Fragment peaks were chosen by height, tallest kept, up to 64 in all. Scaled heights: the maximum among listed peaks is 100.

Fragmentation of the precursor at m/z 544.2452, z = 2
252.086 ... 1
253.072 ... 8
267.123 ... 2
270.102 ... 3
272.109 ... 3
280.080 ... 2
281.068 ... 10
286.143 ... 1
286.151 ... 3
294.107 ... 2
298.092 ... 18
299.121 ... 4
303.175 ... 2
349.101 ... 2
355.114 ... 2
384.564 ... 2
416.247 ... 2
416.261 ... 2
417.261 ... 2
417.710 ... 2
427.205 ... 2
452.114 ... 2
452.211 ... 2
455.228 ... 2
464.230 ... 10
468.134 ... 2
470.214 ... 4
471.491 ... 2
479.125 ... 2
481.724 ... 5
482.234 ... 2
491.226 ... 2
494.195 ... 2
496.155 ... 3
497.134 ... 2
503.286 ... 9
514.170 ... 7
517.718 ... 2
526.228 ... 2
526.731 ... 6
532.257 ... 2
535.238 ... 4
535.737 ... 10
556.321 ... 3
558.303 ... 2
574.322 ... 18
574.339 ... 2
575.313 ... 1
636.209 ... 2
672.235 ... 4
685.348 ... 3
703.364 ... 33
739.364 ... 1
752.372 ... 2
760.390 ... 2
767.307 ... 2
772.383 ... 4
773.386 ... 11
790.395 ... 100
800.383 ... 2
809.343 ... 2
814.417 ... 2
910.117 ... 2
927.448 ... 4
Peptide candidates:
1. C[Carbamidomethyl]HSEASLQR 0.99
Modified residues: carbamidomethylation on C1
Calculated mass: 1086.4876 Da
Matched intensity: 71%
Cleavages seen: 7 of 8
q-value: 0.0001
Peptide ends: one end was not made by the enzyme
Fragment assignments: 270.102 -> a_2; 280.080 -> b_2-H2O; 286.151 -> y_2-NH3; 298.092 -> b_2; 303.175 -> y_2; 416.261 -> y_3; 455.228 -> y_8-H2O^2; 464.230 -> y_8^2; 496.155 -> b_4-H2O; 503.286 -> y_4; 514.170 -> b_4; 535.238 -> parent-H2O^2; 535.737 -> parent-NH3^2; 556.321 -> y_5-H2O; 574.322 -> y_5; 672.235 -> b_6; 685.348 -> y_6-H2O; 703.364 -> y_6; 767.307 -> b_7-H2O; 772.383 -> y_7-H2O; 773.386 -> y_7-NH3; 790.395 -> y_7; 927.448 -> y_8

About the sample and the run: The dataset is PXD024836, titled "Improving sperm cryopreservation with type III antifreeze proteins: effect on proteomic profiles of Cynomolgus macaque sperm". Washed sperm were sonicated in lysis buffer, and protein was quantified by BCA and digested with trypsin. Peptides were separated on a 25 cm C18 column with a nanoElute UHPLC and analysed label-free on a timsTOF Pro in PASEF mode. Conditions of this sample: organism: Macaca fascicularis; material: sperm. Proteins were cut into peptides with trypsin. These spectra were measured on timsTOF Pro.